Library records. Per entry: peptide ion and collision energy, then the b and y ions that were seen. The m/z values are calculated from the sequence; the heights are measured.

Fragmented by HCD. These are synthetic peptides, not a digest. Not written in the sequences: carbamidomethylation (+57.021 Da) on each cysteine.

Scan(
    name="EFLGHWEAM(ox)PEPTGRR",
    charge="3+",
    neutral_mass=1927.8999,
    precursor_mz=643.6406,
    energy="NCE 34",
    MZ=np.array([175.119, 194.624, 277.118, 293.675, 390.202, 406.722, 480.240, 489.289, 515.759, 580.280, 584.283, 586.342, 673.320, 715.385, 741.849, 770.360, 770.362, 812.437, 826.902, 899.405, 900.436, 970.442, 1030.510, 1117.477]),
    y=np.array([78.7, 4.9, 63.6, 84.7, 5.0, 49.9, 4.7, 4.8, 18.5, 29.3, 17.9, 94.9, 100.0, 4.9, 27.9, 86.2, 86.2, 26.2, 33.1, 8.8, 9.4, 18.2, 5.1, 7.7]),
    label=["y1", "y3^2", "b2", "y5^2", "b3", "y7^2", "y8^2", "y4", "y9^2", "y10^2", "b5", "y5", "y11^2", "y6", "y12^2", "y13^2", "b6", "y7", "y14^2", "b7", "y15^2", "b8", "y9", "b9"]
)

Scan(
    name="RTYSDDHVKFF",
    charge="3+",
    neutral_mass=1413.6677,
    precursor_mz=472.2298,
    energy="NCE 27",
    MZ=np.array([166.086, 313.155, 339.192, 396.706, 438.186, 441.250, 454.219, 487.720, 508.251, 540.318, 551.767, 623.278, 625.302, 677.377, 738.305, 875.364, 974.433]),
    y=np.array([100.0, 17.4, 24.2, 41.8, 42.1, 8.1, 4.9, 19.2, 4.6, 7.3, 29.9, 48.8, 50.9, 11.9, 41.3, 10.7, 14.9]),
    label=["y1", "y2", "y5^2", "y6^2", "b7^2", "y3", "y7^2", "b8^2", "b4", "y4", "b9^2", "b5", "b10^2", "y5", "b6", "b7", "b8"]
)

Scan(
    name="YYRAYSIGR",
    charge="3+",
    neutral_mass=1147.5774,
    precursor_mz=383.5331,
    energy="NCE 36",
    MZ=np.array([175.119, 232.140, 242.121, 327.134, 345.224, 411.733, 432.257, 483.235, 493.264, 554.272, 595.320, 666.357, 717.336, 804.367]),
    y=np.array([56.9, 79.0, 2.7, 2.3, 44.8, 27.0, 75.7, 31.4, 100.0, 19.4, 26.8, 61.4, 5.3, 2.6]),
    label=["y1", "y2", "b3^2", "b2", "y3", "y7^2", "y4", "b3", "y8^2", "b4", "y5", "y6", "b5", "b6"]
)

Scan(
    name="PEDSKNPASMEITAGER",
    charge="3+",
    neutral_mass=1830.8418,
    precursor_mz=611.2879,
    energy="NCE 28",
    MZ=np.array([175.119, 227.103, 342.130, 361.183, 384.680, 420.198, 432.220, 463.714, 529.235, 533.268, 557.257, 581.282, 593.756, 646.352, 671.299, 768.352, 775.394, 839.389, 867.902, 906.435, 993.467, 1161.557]),
    y=np.array([16.5, 32.2, 16.3, 29.0, 6.1, 18.5, 30.6, 17.1, 5.3, 100.0, 17.9, 34.5, 6.6, 67.2, 15.0, 6.3, 75.0, 7.5, 98.6, 22.5, 44.2, 5.8]),
    label=["y1", "b2", "b3", "y3", "b7^2", "b8^2", "y4", "b9^2", "b10^2", "y5", "b5", "y11^2", "b11^2", "y6", "b6", "b7", "y7", "b8", "y16^2", "y8", "y9", "y11"]
)

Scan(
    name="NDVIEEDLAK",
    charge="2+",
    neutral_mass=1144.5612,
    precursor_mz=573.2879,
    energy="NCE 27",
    MZ=np.array([147.113, 218.150, 230.077, 329.146, 331.234, 409.219, 442.230, 446.261, 458.753, 516.266, 571.272, 575.304, 704.346, 815.342, 817.430, 916.499, 928.426, 1031.526]),
    y=np.array([3.3, 4.5, 63.7, 64.6, 4.2, 4.8, 5.3, 5.3, 1.2, 0.8, 0.7, 12.5, 55.2, 0.4, 100.0, 35.5, 0.3, 4.5]),
    label=["y1", "y2", "b2", "b3", "y3", "y7^2", "b4", "y4", "y8^2", "y9^2", "b5", "y5", "y6", "b7", "y7", "y8", "b8", "y9"]
)

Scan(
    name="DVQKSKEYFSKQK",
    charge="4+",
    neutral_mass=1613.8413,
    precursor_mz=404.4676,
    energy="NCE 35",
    MZ=np.array([147.113, 215.103, 245.653, 275.171, 319.187, 400.719, 403.266, 465.240, 467.589, 489.748, 490.298, 500.612, 572.803, 636.851, 637.367, 800.430, 929.473]),
    y=np.array([100.0, 19.9, 9.7, 26.0, 16.8, 25.6, 18.7, 12.4, 7.8, 9.1, 86.1, 10.2, 27.6, 10.6, 68.8, 19.1, 11.1]),
    label=["y1", "b2", "y4^2", "y2", "y5^2", "y6^2", "y3", "y7^2", "y11^3", "b8^2", "y4", "y12^3", "y9^2", "y10^2", "y5", "y6", "y7"]
)

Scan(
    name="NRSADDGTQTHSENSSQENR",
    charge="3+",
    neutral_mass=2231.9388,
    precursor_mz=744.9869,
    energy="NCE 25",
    MZ=np.array([175.119, 289.162, 544.247, 592.258, 594.255, 635.774, 644.779, 659.274, 700.295, 757.317, 787.843, 800.833, 834.370, 845.357, 963.413, 972.899, 1046.450, 1050.445, 1187.504]),
    y=np.array([11.1, 37.8, 56.3, 100.0, 50.7, 56.3, 25.3, 61.4, 65.7, 18.4, 91.9, 24.6, 36.3, 77.2, 32.2, 45.8, 19.5, 59.1, 26.5]),
    label=["y1", "y2", "b5", "b11^2", "y10^2", "b12^2", "y11^2", "b6", "b13^2", "b14^2", "y14^2", "b15^2", "y7", "y15^2", "y8", "b18^2", "b10", "y9", "y10"]
)

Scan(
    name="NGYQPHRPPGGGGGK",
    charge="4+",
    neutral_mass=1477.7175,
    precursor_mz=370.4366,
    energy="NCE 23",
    MZ=np.array([131.081, 147.113, 159.592, 172.072, 188.103, 204.134, 261.156, 307.167, 313.666, 318.177, 335.135, 339.518, 349.156, 375.199, 382.204, 391.717, 432.220, 436.558, 455.565, 460.246, 508.773, 529.273, 572.802, 609.792, 626.326, 782.427]),
    y=np.array([1.1, 2.8, 4.0, 1.6, 1.1, 1.5, 6.2, 7.8, 6.3, 4.5, 0.9, 99.3, 2.6, 1.6, 18.5, 15.1, 3.8, 10.0, 30.6, 24.2, 100.0, 1.6, 4.6, 1.2, 6.0, 1.2]),
    label=["y3^2", "y1", "y4^2", "b2", "y5^2", "y2", "y3", "y10^3", "y8^2", "y4", "b3", "y11^3", "b6^2", "y5", "y12^3", "y9^2", "y6", "y13^3", "y14^3", "y10^2", "y11^2", "y7", "y12^2", "b12^2", "y8", "y9"]
)

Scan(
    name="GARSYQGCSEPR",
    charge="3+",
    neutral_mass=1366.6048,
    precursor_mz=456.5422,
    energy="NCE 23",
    MZ=np.array([129.066, 136.589, 175.119, 244.627, 268.135, 272.172, 285.167, 324.642, 332.164, 353.153, 360.675, 372.199, 401.214, 417.182, 440.690, 488.246, 498.714, 535.262, 542.230, 548.727, 620.280, 648.277, 663.321, 705.298, 720.342, 833.357, 880.373, 967.405]),
    y=np.array([2.4, 0.5, 2.3, 5.9, 5.2, 40.1, 2.4, 18.5, 22.8, 12.1, 27.1, 2.4, 14.6, 5.1, 14.8, 100.0, 0.3, 21.2, 0.3, 2.4, 4.6, 29.3, 25.3, 81.2, 18.4, 2.0, 3.5, 0.7]),
    label=["b2", "y2^2", "y1", "y4^2", "b5^2", "y2", "b3", "y5^2", "b6^2", "y6^2", "b7^2", "b4", "y3", "y7^2", "b8^2", "y4", "y8^2", "b5", "y9^2", "b10^2", "y10^2", "y5", "b6", "y6", "b7", "y7", "b8", "b9"]
)

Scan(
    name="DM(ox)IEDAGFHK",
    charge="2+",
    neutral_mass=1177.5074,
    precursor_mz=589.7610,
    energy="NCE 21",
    MZ=np.array([147.113, 263.070, 284.172, 376.154, 431.240, 458.730, 488.262, 505.196, 516.708, 532.247, 559.299, 620.223, 674.326, 691.260, 748.282, 803.368, 895.350, 916.452, 1032.409]),
    y=np.array([12.9, 100.0, 12.9, 28.2, 4.1, 6.0, 14.9, 15.9, 1.1, 32.5, 26.5, 16.4, 31.2, 5.2, 1.3, 68.7, 4.3, 81.7, 12.5]),
    label=["y1", "b2", "y2", "b3", "y3", "y8^2", "y4", "b4", "b9^2", "y9^2", "y5", "b5", "y6", "b6", "b7", "y7", "b8", "y8", "b9"]
)

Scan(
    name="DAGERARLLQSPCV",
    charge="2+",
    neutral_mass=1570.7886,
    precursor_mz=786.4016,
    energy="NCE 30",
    MZ=np.array([118.086, 187.071, 244.093, 278.117, 373.135, 375.170, 378.691, 462.202, 491.775, 529.237, 555.804, 590.260, 599.320, 600.338, 647.847, 664.859, 693.370, 727.862, 728.888, 972.530, 982.543, 1043.567]),
    y=np.array([0.3, 3.4, 0.9, 5.6, 0.5, 24.4, 0.7, 7.4, 1.0, 2.0, 4.1, 0.9, 7.0, 9.4, 1.1, 0.6, 3.3, 4.7, 100.0, 0.8, 0.5, 2.1]),
    label=["y1", "b2", "b3", "y2", "b4", "y3", "b7^2", "y4", "b9^2", "b5", "b10^2", "y5", "b11^2", "y10^2", "b12^2", "y11^2", "y12^2", "b13^2", "y13^2", "y8", "b9", "y9"]
)

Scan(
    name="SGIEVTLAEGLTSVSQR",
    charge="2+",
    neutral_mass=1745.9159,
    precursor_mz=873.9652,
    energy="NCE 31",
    MZ=np.array([145.061, 175.119, 258.145, 303.178, 387.187, 390.210, 486.256, 489.278, 576.310, 587.304, 677.358, 700.388, 771.425, 790.442, 830.449, 847.463, 900.467, 957.489, 976.506, 1047.543, 1160.627, 1261.675, 1360.743, 1489.786]),
    y=np.array([1.2, 11.4, 26.9, 6.4, 44.3, 28.9, 17.1, 7.9, 24.4, 13.0, 31.2, 7.7, 7.3, 13.3, 3.9, 79.3, 3.6, 4.2, 63.6, 100.0, 43.3, 66.9, 14.9, 3.7]),
    label=["b2", "y1", "b3", "y2", "b4", "y3", "b5", "y4", "y5", "b6", "y6", "b7", "b8", "y7", "y16^2", "y8", "b9", "b10", "y9", "y10", "y11", "y12", "y13", "y14"]
)

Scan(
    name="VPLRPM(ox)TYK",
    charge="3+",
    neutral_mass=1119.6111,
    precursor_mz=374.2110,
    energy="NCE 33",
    MZ=np.array([147.113, 197.128, 310.176, 328.160, 406.210, 411.224, 462.752, 511.279, 558.259, 655.312, 811.449, 924.497]),
    y=np.array([91.9, 4.7, 41.3, 1.7, 20.7, 11.6, 100.0, 56.5, 1.5, 14.4, 23.7, 5.3]),
    label=["y1", "b2", "y2", "y5^2", "y6^2", "y3", "y7^2", "y8^2", "y4", "y5", "b7", "y7"]
)